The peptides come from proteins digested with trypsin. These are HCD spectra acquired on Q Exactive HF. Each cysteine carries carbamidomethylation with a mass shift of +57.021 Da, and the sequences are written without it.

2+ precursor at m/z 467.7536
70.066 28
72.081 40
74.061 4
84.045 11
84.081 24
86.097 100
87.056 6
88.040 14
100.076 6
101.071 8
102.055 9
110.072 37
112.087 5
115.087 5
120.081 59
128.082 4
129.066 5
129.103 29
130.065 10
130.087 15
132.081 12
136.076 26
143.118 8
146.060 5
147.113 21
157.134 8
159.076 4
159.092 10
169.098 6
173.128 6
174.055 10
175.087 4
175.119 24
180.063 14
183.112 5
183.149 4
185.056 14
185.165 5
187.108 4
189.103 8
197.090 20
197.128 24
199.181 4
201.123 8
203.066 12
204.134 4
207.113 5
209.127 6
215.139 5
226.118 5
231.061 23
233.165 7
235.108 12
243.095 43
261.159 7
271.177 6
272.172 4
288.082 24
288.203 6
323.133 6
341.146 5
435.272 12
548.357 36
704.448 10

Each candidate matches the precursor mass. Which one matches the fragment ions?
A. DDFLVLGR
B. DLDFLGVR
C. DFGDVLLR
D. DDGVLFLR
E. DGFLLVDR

Option D: DDGVLFLR.

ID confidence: 0.99
What each peak is: 72.081 = Imm-V, 86.097 = Imm-L/I, 88.040 = a1, 112.087 = Imm-R-NH3, 120.081 = Imm-F, 175.119 = y1, 203.066 = a2, 231.061 = b2, 233.165 = internal LF-CO, 261.159 = internal LF, 271.177 = y2-NH3, 288.082 = b3, 288.203 = y2, 435.272 = y3, 548.357 = y4, 704.448 = y6